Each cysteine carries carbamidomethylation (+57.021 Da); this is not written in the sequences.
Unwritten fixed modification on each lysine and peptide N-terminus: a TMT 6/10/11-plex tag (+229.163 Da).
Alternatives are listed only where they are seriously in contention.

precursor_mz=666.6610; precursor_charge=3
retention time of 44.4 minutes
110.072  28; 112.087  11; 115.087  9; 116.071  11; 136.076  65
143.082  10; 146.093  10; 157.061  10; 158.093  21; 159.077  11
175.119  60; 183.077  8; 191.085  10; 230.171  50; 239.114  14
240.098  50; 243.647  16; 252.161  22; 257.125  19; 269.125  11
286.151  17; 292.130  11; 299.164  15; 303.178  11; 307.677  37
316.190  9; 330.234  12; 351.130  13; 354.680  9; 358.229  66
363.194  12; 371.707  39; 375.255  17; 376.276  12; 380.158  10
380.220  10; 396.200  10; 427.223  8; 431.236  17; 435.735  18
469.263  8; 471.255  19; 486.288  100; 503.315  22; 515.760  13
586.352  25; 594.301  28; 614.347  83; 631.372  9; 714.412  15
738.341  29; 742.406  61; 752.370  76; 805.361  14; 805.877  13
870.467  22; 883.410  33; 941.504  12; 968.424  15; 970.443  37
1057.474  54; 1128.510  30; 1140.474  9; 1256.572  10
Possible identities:
1) QQQQQASSMSAYQQR (confidence 99%)
Chemical formula: C78[13C]4H133N26[15N]O29S; Precursor mass error: +1.2 ppm; Intensity explained: 63%; Bonds covered: 13 of 14; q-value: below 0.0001; Protein's organism: Drosophila melanogaster
Identified fragments: Imm-R-NH3 at 112.087, Imm-Y at 136.076, y1-NH3 at 158.093, int AS at 159.077, y1 at 175.119, whole tag at 230.171, int QQ at 257.125, y2-NH3 at 286.151, int YQ at 292.130, y2 at 303.178, a1 at 330.234, b1 at 358.229, y3 at 431.236, b2-NH3 at 469.263, b2 at 486.288, a3 at 586.352, y4 at 594.301, b3 at 614.347, a4 at 714.412, b4 at 742.406, y6 at 752.370, b5 at 870.467, y7 at 883.410, b6 at 941.504, y8 at 970.443, y9 at 1057.474, y10 at 1128.510, y11 at 1256.572

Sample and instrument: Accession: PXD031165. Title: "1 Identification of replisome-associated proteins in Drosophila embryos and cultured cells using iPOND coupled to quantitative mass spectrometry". Sample from Drosophila melanogaster. Sample details: extract: iPOND streptavidin pull-down of EdU-labelled nascent chromatin; multiplexed conditions: EdU pulse and thymidine chase replicates. Protease for the digest: trypsin. The fragments were produced by HCD.